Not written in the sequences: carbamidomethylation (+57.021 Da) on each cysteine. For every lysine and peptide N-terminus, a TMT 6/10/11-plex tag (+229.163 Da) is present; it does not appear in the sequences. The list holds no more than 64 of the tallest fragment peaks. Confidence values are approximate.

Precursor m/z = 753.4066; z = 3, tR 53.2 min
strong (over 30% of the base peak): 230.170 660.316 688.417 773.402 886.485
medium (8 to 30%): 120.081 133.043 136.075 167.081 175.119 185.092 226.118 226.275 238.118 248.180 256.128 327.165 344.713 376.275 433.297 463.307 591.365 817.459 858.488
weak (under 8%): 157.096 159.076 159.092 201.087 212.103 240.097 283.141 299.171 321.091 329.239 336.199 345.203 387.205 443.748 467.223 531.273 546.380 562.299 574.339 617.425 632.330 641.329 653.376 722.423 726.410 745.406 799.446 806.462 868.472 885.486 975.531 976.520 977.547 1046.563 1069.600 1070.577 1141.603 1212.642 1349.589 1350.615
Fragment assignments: 157.096 -> internal PS-CO, 159.076 -> internal SA, 159.092 -> W immonium, 167.081 -> internal PS-H2O, 185.092 -> internal PS, 201.087 -> internal AE, 226.118 -> internal PQ, 230.170 -> cleaved tag, 238.118 -> internal PSA-H2O, 256.128 -> internal PSA, 327.165 -> internal PSAA, 336.199 -> y(4)-NH3(2+), 344.713 -> y(4)(2+), 376.275 -> y(1), 463.307 -> y(2), 531.273 -> b(2), 574.339 -> y(3)-NH3, 591.365 -> y(3), 660.316 -> b(3), 688.417 -> y(4), 745.406 -> a(4), 773.402 -> b(4), 799.446 -> y(5)-H2O, 817.459 -> y(5), 858.488 -> a(5), 868.472 -> b(5)-H2O, 886.485 -> b(5), 975.531 -> y(7), 1046.563 -> y(8), 1070.577 -> b(7), 1141.603 -> b(8), 1212.642 -> b(9)
Matches:
1. DWELLPSAAASAEPQSK	99%
PTMs: only the fixed ones; Calculated monoisotopic mass: 2257.1996 Da; Precursor error: -0.7 ppm; Explained intensity: 77%; Cleavages seen: 13 of 16; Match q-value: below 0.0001; Protein match: Protein PRRC2A (PRRC2A, P48634); Precursor neutral mass: 2257.198 Da

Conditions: The sample was sourced from Homo sapiens. Experimental condition: strain: SaOS-2; material: osteosarcoma cells; tmt mix: MST4 overexpression and empty vector control, three replicates each. The peptides result from digestion with trypsin. The instrument in this experiment was Orbitrap Fusion; ions were fragmented by HCD.